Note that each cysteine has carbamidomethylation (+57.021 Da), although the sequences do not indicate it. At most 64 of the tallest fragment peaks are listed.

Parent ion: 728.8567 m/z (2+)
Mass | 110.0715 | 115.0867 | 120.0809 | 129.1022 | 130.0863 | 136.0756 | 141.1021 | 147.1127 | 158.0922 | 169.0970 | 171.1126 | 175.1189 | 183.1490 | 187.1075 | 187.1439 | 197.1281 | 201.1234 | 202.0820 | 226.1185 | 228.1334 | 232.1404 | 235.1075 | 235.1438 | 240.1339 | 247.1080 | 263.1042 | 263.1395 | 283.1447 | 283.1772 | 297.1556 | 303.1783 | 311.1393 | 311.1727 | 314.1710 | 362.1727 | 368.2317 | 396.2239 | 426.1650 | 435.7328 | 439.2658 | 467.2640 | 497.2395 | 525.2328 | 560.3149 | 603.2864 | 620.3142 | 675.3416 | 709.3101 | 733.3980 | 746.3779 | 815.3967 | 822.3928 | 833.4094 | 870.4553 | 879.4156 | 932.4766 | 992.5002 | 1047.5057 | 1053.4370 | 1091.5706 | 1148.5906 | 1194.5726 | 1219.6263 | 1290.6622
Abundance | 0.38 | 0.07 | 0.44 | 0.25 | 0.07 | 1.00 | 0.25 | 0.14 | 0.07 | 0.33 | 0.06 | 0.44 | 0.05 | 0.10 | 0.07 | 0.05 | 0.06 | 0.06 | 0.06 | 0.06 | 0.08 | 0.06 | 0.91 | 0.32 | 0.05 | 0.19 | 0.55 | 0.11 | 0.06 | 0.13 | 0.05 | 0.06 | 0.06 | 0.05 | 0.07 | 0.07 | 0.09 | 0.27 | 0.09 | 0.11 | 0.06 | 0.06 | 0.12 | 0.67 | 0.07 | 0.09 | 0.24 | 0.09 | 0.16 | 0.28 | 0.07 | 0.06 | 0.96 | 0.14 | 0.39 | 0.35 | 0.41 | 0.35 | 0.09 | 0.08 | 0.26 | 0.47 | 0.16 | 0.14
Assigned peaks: immonium F = 120.0809, immonium Y = 136.0756, y1-NH3 = 158.0922, internal VS-H2O = 169.0970, internal LG = 171.1126, y1 = 175.1189, internal VS = 187.1075, y2 = 232.1404, internal FD-CO = 235.1075, a2 = 235.1438, internal FD = 263.1042, b2 = 263.1395, internal YF-CO = 283.1447, internal YF = 311.1393, internal FDV = 362.1727, internal YFD = 426.1650, a4 = 497.2395, b4 = 525.2328, y6 = 560.3149, y7 = 675.3416, y8 = 746.3779, y9-H2O = 815.3967, y9 = 833.4094, y10 = 932.4766, y11 = 1047.5057, y12 = 1194.5726
Likeliest peptide: VYFDVSADGSALGR (0.99)
Modified residues: none
Monoisotopic mass: 1455.6994 Da
Bond coverage: 9 of 13
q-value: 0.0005
Source protein: Peptidyl-prolyl cis-trans isomerase (LOC118268330, A0A2H1V328)
Location: 6-19
Protein's organism: Spodoptera frugiperda
Measured neutral mass: 1455.699 Da

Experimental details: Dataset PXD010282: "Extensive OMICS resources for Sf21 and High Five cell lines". Species listed for the study: Spodoptera frugiperda and Trichoplusia ni. Experimental condition: strain: Sf21; material: cells; extract: tryptic peptides, high pH reversed-phase prefractionated; method: MaxQuant Andromeda peak list, HCD FTMS. The proteins had been digested by trypsin. These are deconvoluted peaks, so an ion of higher charge, the precursor included, can appear at its 1+ m/z.